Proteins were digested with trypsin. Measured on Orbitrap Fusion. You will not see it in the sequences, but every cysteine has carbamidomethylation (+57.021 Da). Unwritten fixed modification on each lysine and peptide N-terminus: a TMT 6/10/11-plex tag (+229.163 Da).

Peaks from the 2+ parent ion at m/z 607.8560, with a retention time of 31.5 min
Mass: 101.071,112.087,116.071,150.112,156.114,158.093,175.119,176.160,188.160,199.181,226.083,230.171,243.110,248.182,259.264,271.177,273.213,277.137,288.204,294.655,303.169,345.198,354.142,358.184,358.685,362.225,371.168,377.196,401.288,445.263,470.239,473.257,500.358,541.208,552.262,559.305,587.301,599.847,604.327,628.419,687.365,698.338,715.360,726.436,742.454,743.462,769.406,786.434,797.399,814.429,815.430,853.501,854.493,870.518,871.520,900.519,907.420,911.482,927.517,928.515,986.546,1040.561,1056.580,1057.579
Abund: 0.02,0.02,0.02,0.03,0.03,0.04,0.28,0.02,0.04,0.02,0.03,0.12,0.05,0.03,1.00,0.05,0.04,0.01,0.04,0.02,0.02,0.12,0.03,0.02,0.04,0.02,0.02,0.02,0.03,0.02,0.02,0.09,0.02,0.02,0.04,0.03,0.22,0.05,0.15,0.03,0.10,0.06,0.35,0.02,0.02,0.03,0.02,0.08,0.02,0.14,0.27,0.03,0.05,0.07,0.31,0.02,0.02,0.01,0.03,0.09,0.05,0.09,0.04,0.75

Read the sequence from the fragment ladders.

For precursor m/z 607.8560 and charge 2+: neutral mass 1213.697 Da.

y series | from C-terminus | start H2O + H+ (19.018):
y1 175.119: +156.101 = R
y2 288.204: +113.085 = L/I
y3 401.288: +113.084 = L/I
y4 500.358: +99.070 = V
y5 628.419: +128.061 = Q
y6 742.454: +114.035 = N
y7 870.518: +128.064 = Q
From the last y ion to the intact peptide (MH+): 344.19 = D with the terminal +229.16

b series, read from the N-terminus, starting from a proton (1.007):
b1 345.198: +344.191 = D with the terminal +229.16
b2 473.257: +128.059 = Q
b3 587.301: +114.044 = N
b4 715.360: +128.059 = Q
b5 814.429: +99.069 = V
b6 927.517: +113.088 = L/I
From the final b ion to the full peptide (MH+, water subtracted): 269.18 = perhaps L/I + R (order unknown)

Record: peptide DQNQVILR, matched; mass 1213.698 Da, calculated. Note that the steps do not separate L from I.

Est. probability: 0.99
Interpreted peaks: immonium Q = 101.07, immonium R-NH3 = 112.09, y1-NH3 = 158.09, y1 = 175.12, whole tag = 230.17, y2-NH3 = 271.18, y2 = 288.20, b1 = 345.20, int. QNQ = 371.17, y3 = 401.29, a2 = 445.26, int. QNQV = 470.24, b2 = 473.26, y4 = 500.36, a3 = 559.31, b3 = 587.30, y5 = 628.42, a4 = 687.37, b4-NH3 = 698.34, b4 = 715.36, y6 = 742.45, a5 = 786.43, b5-NH3 = 797.40, b5 = 814.43, y7 = 870.52, b6 = 927.52